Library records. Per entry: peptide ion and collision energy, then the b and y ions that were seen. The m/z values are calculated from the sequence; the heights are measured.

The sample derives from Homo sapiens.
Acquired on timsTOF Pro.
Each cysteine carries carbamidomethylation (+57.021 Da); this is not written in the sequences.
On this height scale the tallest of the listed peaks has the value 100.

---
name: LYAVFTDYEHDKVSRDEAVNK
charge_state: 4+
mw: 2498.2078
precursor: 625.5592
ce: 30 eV
Mz: [277.155,348.192,431.261,630.831,741.849,953.451]
int: [100.00,84.91,91.50,96.24,42.46,58.50]
annotation: ["b2","b3","y4","y11 2+","b12 2+","y16 2+"]

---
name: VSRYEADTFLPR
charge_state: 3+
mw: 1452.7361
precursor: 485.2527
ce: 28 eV
Mz: [272.172,343.209,385.256,411.193,506.272,532.324,633.372,634.325,635.315,677.841,706.352,748.399,819.436,821.379,1069.495,1111.542]
int: [38.96,51.76,39.53,43.02,40.70,41.28,47.68,36.04,27.32,100.00,38.38,12.79,49.41,28.49,48.83,26.17]
annotation: ["y2","b3","y3","b7 2+","b4","y4","y5","y10 2+","b5","y11 2+","b6","y6","y7","b7","b9","y9"]

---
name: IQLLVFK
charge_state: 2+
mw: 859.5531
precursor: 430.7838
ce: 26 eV
Mz: [242.150,294.181,355.234,393.250,506.334,567.386,619.418,747.476]
int: [49.19,35.84,100.00,43.85,27.27,26.20,42.77,37.43]
annotation: ["b2","y2","b3","y3","y4","b5","y5","y6"]

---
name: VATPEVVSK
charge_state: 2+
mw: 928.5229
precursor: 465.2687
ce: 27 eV
Mz: [234.145,272.160,333.213,432.282,498.256,561.324,597.324,658.377,696.393,759.425,830.462]
int: [46.88,58.11,46.88,80.62,18.13,35.01,32.50,100.00,61.23,73.14,56.25]
annotation: ["y2","b3","y3","y4","b5","y5","b6","y6","b7","y7","y8"]

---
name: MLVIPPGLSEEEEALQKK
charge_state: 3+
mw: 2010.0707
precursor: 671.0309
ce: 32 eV
Mz: [245.132,344.200,358.719,403.266,457.284,516.350,587.388,595.799,708.411,716.430,729.378,777.904,834.446,845.473,883.980,908.527,1103.558]
int: [49.78,14.05,41.02,20.74,19.13,11.75,12.21,25.34,11.75,11.52,14.51,100.00,2.30,16.36,14.05,9.68,9.45]
annotation: ["b2","b3","y6 2+","y3","b4","y4","y5","y10 2+","b7","y6","y13 2+","y14 2+","y15 2+","y7","y16 2+","b9","y9"]

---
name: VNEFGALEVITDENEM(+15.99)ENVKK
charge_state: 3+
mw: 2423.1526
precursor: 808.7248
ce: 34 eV
Mz: [214.119,343.161,374.276,488.319,490.230,504.245,547.251,568.766,617.362,618.288,626.280,676.804,731.372,733.346,764.397,782.880,847.401,860.415,893.440,903.943,939.462,959.483,967.972,1041.507,1106.028,1251.552,1352.600,1465.684]
int: [44.38,100.00,31.79,27.56,26.64,38.31,44.38,60.74,31.30,51.42,31.30,19.63,36.45,38.79,39.26,47.19,36.45,15.89,41.58,31.79,54.20,69.63,74.32,43.46,37.38,37.38,20.56,6.08]
annotation: ["b2","b3","y3","y4","b4","y8 2+","b5","y9 2+","y5","b6","y10 2+","y11 2+","b7","y12 2+","y6","y13 2+","y14 2+","b8","y7","y15 2+","y16 2+","b9","y17 2+","y18 2+","y19 2+","y10","y11","y12"]

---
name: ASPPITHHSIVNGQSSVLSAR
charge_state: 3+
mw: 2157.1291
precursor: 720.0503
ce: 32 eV
Mz: [333.188,446.272,720.373,727.889,796.419,952.011,1000.537,1439.739]
int: [67.53,42.99,100.00,75.44,32.45,79.83,49.12,38.60]
annotation: ["y3","y4","b14 2+","y14 2+","y15 2+","y18 2+","y19 2+","b14"]

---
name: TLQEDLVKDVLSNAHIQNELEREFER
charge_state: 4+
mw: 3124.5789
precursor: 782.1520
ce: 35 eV
Mz: [215.139,304.162,343.198,368.690,451.230,472.240,489.754,521.774,571.309,580.273,587.267,611.297,627.851,671.367,675.326,700.351,728.388,731.868,736.374,763.907,799.420,800.397,835.916,865.416,892.937,927.515,936.453,978.500,992.995,1042.530,1042.542,1100.043,1141.610,1164.091,1213.625,1327.680,1341.726,1349.644,1526.806]
int: [37.50,43.24,50.54,61.96,75.00,40.62,41.67,54.15,40.62,28.12,30.74,22.40,43.75,36.45,23.44,30.20,19.27,100.00,58.35,44.80,44.80,54.15,33.86,23.44,41.14,32.81,86.96,50.54,75.54,28.64,30.74,71.34,22.40,22.91,32.30,34.38,18.75,19.79,40.11]
annotation: ["b2","y2","b3","y5 2+","y3","b4","y7 2+","b9 2+","b10 2+","y4","b5","y9 2+","b11 2+","b12 2+","y10 2+","b6","b13 2+","y11 2+","y5","b14 2+","b7","y12 2+","y13 2+","y6","y14 2+","b8","y15 2+","y7","y16 2+","y17 2+","b9","y18 2+","b10","y19 2+","y20 2+","y22 2+","b12","y10","b14"]

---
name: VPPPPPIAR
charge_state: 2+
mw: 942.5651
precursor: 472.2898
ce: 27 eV
Mz: [246.156,294.181,359.240,391.234,456.293,553.346,650.398,747.451,844.504]
int: [4.88,11.79,8.94,9.62,14.37,42.29,43.63,100.00,8.81]
annotation: ["y2","b3","y3","b4","y4","y5","y6","y7","y8"]